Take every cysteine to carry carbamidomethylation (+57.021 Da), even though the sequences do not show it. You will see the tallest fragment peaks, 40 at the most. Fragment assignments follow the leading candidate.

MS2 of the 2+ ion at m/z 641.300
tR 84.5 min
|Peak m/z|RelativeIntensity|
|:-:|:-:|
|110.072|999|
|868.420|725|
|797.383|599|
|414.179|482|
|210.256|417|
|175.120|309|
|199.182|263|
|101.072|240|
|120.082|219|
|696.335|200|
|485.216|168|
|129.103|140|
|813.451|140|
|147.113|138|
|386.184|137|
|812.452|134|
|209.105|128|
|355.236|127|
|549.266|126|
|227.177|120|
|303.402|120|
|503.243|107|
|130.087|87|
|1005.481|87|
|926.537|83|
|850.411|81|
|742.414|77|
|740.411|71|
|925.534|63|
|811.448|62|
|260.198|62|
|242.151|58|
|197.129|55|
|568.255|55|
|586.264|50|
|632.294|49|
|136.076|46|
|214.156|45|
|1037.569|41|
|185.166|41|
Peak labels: y1 +R 175.120, y5 549.266, y6 +F 696.335, y7 +T 797.383, y8 +A 868.420, y9 +H 1005.481, y9++ 503.243, b3 +[Formyl]-TFH 414.179, b4 +A 485.216, b5 +T 586.264, y8-H2O 850.411, b5-H2O 568.255, a3 386.184, precursor-H2O++ 632.294, int. HA 209.105, imm. H 110.072, imm. F 120.082
Interpretation: [Formyl]-TFHATFSTADR - 0.90
PTMs: formylation on the N-terminus; Backbone bonds with an ion: 6 of 10; Taxon: Drosophila melanogaster; Observed mass: 1280.585 Da; Stretches of unproven order: T1-F2, S7-D10

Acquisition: This sample is of Drosophila melanogaster origin. The proteins were cleaved with trypsin. Fragmentation: HCD.